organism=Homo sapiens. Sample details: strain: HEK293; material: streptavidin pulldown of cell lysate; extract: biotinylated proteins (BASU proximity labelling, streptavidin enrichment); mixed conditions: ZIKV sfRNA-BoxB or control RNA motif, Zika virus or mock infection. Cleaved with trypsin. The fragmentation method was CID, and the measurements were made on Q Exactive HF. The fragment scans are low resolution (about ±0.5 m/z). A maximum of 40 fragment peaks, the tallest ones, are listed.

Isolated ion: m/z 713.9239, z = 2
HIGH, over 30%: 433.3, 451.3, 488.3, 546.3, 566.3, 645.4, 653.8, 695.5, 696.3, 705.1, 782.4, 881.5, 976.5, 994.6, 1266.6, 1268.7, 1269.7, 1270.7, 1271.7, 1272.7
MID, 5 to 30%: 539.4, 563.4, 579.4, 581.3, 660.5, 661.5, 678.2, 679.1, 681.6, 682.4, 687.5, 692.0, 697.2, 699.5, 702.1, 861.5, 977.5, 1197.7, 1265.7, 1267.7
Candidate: (tmtpro)-QIVSEDK(tmtpro) (high, 99%)
Modified residues: a TMTpro tag on the N-terminus and a TMTpro tag on K7
Precursor mass error: +0.6 ppm
Matched intensity: 47%
Cleavages seen: 6 of 6
From protein: Protein Mis18-alpha (MIS18A, Q9NYP9)
Species: Homo sapiens
Observed mass: 1425.833 Da
Order not shown by the fragments: none
Fragment matches:
| m/z | ion |
|---|---|
| 451.3 | y1 |
| 976.5 | b6 |
| 705.1 | precursor-H2O++ |
| 782.4 | y4 |
| 433.3 | b1 |
| 645.4 | b3 |
| 994.6 | y6 |
| 881.5 | y5 |
| 546.3 | b2 |
| 566.3 | y2 |
| 695.5 | y3 |
| 861.5 | b5 |